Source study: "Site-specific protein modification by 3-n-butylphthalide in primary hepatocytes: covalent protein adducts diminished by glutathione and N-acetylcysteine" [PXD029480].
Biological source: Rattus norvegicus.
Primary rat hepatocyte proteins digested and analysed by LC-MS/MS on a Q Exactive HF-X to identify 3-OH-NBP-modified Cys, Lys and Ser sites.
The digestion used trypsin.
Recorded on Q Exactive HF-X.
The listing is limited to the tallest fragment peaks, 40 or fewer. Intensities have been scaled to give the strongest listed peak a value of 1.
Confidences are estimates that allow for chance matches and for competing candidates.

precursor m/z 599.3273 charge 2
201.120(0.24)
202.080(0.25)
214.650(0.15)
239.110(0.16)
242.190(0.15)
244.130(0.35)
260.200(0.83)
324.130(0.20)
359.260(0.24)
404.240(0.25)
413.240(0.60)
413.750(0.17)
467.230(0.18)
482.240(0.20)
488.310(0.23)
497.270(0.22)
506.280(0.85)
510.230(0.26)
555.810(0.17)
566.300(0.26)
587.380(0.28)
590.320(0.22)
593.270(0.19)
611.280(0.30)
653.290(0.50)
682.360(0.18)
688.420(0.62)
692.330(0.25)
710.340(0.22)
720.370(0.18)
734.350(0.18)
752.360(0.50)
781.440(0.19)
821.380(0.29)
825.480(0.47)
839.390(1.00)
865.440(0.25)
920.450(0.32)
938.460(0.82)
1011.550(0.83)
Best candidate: SVGEHTVEVLK - firm, 99%
Mods: none; Share of listed intensity explained: 74%; Bond coverage: 9 of 10; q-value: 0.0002; Source protein: Alpha-methylacyl-CoA racemase (Amacr, P70473); Location: 345-355; Protein's organism: Rattus norvegicus; Peptide ends: one end was not made by the enzyme
Assigned peaks:
mz,ion
244.130,b3
260.200,y2
324.130,internal GEH
359.260,y3
404.240,y7-H2O++
413.240,y7++
482.240,a5
488.310,y4
497.270,y9-H2O++
506.280,y9++
510.230,b5
555.810,y10++
587.380,y5
590.320,precursor-H2O++
593.270,b6-H2O
611.280,b6
688.420,y6
692.330,b7-H2O
710.340,b7
821.380,b8-H2O
825.480,y7
839.390,b8
920.450,b9-H2O
938.460,b9
1011.550,y9